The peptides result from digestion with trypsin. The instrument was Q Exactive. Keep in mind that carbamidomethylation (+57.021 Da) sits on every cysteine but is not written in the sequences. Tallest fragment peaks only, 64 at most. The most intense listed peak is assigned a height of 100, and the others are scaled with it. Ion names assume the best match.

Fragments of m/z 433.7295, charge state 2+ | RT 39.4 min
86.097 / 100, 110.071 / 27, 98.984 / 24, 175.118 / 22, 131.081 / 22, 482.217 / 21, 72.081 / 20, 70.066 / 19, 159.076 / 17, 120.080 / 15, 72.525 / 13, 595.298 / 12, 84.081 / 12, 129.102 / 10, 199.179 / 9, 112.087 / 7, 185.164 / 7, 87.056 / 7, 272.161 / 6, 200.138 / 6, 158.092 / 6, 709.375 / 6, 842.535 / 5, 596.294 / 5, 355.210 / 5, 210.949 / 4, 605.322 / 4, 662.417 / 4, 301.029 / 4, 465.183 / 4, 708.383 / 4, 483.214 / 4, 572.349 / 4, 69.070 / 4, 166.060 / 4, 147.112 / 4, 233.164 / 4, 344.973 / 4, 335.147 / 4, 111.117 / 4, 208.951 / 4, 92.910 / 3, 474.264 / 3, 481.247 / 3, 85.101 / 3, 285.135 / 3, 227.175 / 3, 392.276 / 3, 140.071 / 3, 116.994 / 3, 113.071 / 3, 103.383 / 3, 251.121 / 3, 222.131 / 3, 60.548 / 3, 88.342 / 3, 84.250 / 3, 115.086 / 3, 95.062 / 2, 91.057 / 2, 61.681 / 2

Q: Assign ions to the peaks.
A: 175.118 y1 +R; 335.147 y2 +C; 482.217 y3 +F; 595.298 y4 +I; 708.383 y5 +L; 159.076 b2 +SA; 272.161 b3 +L; 158.092 y1-NH3; 465.183 y3-NH3; 131.081 a2; 199.179 int LI-CO; 227.175 int LI; 86.097 immonium L/I; 112.087 immonium R-NH3; 120.080 immonium F

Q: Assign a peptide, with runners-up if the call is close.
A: SALIFCR
Confidence: 0.99

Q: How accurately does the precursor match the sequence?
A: The error is -4.1 ppm relative to the theoretical m/z of 433.7313.